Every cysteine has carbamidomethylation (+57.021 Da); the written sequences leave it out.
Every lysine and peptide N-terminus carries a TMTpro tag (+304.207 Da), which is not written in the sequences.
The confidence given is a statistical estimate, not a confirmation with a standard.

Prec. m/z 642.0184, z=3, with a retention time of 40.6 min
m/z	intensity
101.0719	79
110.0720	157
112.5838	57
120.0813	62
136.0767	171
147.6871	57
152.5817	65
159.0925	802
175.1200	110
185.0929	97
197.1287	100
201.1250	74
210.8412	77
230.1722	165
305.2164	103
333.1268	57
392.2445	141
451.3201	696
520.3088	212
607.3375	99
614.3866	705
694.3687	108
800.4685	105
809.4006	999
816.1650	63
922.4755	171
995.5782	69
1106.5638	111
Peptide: SQSSDLTTWYK
Est. probability: 99%
Mods: only the fixed ones
Elemental formula: C74[13C]14H136N16[15N]4O27
Mass error: +5.1 ppm
Matched intensity: 79%
Cleavages seen: 9 of 10
Taxon: Mus musculus
Stretches of unproven order: none
Matched peaks:
101.0719 imm. Q
136.0767 imm. Y
159.0925 imm. W
305.2164 whole tag
392.2445 b1
451.3201 y1
520.3088 b2
607.3375 b3
614.3866 y2
694.3687 b4
800.4685 y3
809.4006 b5
922.4755 b6
1106.5638 b8-H2O

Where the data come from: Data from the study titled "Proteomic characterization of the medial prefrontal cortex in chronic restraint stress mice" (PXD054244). The sample derives from Mus musculus. Experimental condition: material: medial prefrontal cortex. Proteins were digested with trypsin. Run on Orbitrap Fusion Lumos.